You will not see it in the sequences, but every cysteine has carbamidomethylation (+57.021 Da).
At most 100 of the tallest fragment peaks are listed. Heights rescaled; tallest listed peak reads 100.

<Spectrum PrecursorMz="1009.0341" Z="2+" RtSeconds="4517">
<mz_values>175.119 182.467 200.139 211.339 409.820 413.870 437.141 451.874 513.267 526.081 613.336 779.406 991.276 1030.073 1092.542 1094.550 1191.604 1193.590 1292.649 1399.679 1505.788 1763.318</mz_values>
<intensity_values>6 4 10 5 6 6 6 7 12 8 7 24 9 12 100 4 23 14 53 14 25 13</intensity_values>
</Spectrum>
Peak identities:
175.119 y1
779.406 y6
1092.542 y9
1191.604 y10
1292.649 y11
513.267 b5
200.139 a2
Match: NIEGVVLTVPTDFTEVQR
ID confidence: 90%
Formula: C89H145N23O30 | Share of listed intensity explained: 62% | Backbone bonds with an ion: 6 of 17 | Protein: Ssz1p (SSZ1, Q5A678) | Location: 133-150 | Species: Candida albicans

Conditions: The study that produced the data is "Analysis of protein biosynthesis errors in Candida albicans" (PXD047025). The sample material stems from Candida albicans. Experimental condition: strain: T0; genotype: wild type; material: cells; medium: YPD; time: exponential phase (OD 1.0-1.5). Digested with trypsin. Instrument = Q Exactive.